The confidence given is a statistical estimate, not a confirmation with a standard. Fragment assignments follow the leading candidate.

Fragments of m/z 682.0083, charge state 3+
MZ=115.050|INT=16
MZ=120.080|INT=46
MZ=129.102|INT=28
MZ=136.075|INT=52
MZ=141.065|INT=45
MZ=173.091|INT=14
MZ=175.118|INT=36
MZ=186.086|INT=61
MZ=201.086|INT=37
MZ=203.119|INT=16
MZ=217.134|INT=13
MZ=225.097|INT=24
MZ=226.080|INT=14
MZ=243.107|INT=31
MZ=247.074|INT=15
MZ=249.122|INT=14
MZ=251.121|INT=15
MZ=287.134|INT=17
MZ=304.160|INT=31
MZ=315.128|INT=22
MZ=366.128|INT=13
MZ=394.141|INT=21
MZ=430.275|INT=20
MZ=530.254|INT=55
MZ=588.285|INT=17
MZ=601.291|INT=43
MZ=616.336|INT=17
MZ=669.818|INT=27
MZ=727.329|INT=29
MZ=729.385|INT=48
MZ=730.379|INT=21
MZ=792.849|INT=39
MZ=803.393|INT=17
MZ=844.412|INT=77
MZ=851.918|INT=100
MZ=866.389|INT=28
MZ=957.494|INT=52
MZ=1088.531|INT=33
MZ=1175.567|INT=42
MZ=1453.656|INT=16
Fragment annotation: 851.92 y15(2+) | 120.08 immonium F | 175.12 y1 | 243.11 b2 | 225.10 b2-H2O | 430.28 y4 | 803.39 y14(2+) | 616.34 y6 | 226.08 b2-NH3
Leading candidate: QNVPFLDRDEVDADAIAR (probable, 90%)
Modified residues: none
Theoretical neutral mass: 2043.0021 Da
Error: +0.5 ppm
Intensity explained: 24%
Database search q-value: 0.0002
Observed mass: 2043.003 Da
Order taken from the database: Q1-N2, F5-D12, A13-D14, A15-A17
Apparently also in the isolation window: GGAEFMDYSMIDKAPEER [z=3] - 115.05 b2 | 186.09 b3 | 304.16 y2 | 315.13 b4 | 530.25 y4 | 601.29 y5 | 729.39 y6 | 844.41 y7 | 957.49 y8 | 1088.53 y9 | 1175.57 y10 | 1453.66 y12

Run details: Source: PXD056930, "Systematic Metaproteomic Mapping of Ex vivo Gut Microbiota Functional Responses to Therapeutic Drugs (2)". Ex vivo fecal microbiota cultured with drugs; proteins trypsin-digested; label-free nanoLC-MS/MS on C18 tip column, 1 h gradient, Orbitrap Exploris 480, DDA top-15 HCD. The sample: organism: human gut metagenome; material: feces (ex vivo cultured gut microbiota). The digesting enzyme was trypsin. Recorded with HCD fragmentation (instrument: Orbitrap Exploris 480).